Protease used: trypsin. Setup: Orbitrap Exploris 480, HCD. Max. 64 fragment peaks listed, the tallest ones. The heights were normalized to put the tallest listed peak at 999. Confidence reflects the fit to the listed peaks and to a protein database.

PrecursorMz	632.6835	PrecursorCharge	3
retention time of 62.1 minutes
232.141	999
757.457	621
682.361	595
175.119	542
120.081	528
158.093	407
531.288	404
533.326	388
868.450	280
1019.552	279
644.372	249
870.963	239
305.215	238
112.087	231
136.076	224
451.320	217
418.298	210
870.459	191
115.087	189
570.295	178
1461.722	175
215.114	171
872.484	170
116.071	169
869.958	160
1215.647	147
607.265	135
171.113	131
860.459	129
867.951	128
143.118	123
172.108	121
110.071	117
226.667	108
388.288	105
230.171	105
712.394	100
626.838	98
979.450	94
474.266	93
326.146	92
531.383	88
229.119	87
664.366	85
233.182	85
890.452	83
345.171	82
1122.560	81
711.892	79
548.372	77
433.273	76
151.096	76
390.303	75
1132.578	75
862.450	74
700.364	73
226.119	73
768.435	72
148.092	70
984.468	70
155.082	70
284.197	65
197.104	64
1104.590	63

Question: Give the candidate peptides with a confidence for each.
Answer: (+304.21)-IDMGRFDLIGLEGR, 0.99

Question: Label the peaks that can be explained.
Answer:
y(1): 175.119
y(2): 232.141
y(4): 474.266
y(5): 531.288
y(6): 644.372
y(7): 757.457
y(8): 872.484
y(9): 1019.552
y(12)++: 682.361
b(1): 418.298
b(2): 533.326
b(3): 664.366
b(7)++: 570.295
b(8)++: 626.838
b(10)++: 711.892
b(11)++: 768.435
y(1)-NH3: 158.093
y(2)-NH3: 215.114
y(11)-NH3: 1215.647
y(13)-NH3: 1461.722
b(5)-NH3: 860.459
b(7)-NH3: 1122.560
a(1): 390.303
IG-CO internal: 143.118
IG internal: 171.113
DL internal: 229.119
LIG internal: 284.197
MGR internal: 345.171
immonium R-NH3: 112.087
immonium F: 120.081
cleaved tag: 305.215
b(10)++ 13C: 712.394

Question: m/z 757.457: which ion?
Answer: The ion y(7) gives the peak at m/z 757.457; it corresponds to the last 7 residues (LIGLEGR), charge 1+.

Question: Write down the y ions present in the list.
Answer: y1, y2, y4, y5, y6, y7, y8, y9 and y12.

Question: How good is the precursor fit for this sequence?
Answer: A theoretical m/z of 632.6826 puts the error at +1.4 ppm.